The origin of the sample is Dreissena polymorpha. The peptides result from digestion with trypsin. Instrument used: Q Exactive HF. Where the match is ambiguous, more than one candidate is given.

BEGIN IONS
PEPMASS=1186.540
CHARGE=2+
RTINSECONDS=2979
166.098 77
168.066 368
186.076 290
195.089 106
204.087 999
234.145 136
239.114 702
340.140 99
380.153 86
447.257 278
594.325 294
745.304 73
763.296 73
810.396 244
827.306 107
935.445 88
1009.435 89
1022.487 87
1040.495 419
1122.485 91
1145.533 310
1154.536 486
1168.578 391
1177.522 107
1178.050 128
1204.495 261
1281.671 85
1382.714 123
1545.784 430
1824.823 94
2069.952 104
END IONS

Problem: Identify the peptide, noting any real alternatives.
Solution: HTYM[Oxidation]YDYTIKTESEFGGVSK, probability 99%

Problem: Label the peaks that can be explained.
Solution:
m/z 239.114: b2
m/z 1154.536: precursor-CH4SO++
m/z 1545.784: y14
m/z 1040.495: y10
m/z 1168.578: y11
m/z 594.325: y6
m/z 447.257: y5
m/z 1204.495: b9
m/z 810.396: y8
m/z 234.145: y2
m/z 1382.714: y13
m/z 827.306: b6
m/z 1177.522: precursor-H2O++
m/z 1022.487: y10-H2O
m/z 1281.671: y12

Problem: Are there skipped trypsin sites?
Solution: Cleavage did not occur after K10; the total is 1.